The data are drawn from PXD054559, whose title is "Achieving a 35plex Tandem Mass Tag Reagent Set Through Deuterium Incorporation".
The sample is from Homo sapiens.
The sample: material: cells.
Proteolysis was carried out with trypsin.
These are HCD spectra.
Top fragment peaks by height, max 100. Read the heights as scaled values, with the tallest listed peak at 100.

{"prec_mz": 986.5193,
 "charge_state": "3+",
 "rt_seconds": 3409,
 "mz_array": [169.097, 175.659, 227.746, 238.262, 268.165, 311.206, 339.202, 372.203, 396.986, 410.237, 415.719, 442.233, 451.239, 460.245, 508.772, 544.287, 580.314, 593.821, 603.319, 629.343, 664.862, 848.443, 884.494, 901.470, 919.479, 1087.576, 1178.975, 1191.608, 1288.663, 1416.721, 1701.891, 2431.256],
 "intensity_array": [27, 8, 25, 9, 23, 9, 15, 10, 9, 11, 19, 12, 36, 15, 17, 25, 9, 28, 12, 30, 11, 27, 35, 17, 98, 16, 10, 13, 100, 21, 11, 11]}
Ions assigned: 603.319 y6; 884.494 y9 +PAL; 1191.608 y12 +GSY; 1288.663 y13 +P; 1416.721 y14 +Q; 848.443 b7; 919.479 b8 +A; 1087.576 b10 +PA; 901.470 b8-H2O; 169.097 internal AP; 268.165 internal PAV; 339.202 internal APAV; 410.237 internal PAVAA
Call: [+304.2071]-ASGPSGSAPAVAAAAAQPGSYPALSAQAAR [very likely]
Calculated monoisotopic mass: 2956.5327 Da | Explained intensity: 58% | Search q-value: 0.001 | Organism: Homo sapiens | Observed mass: 2956.536 Da | Termini: one end was not made by the enzyme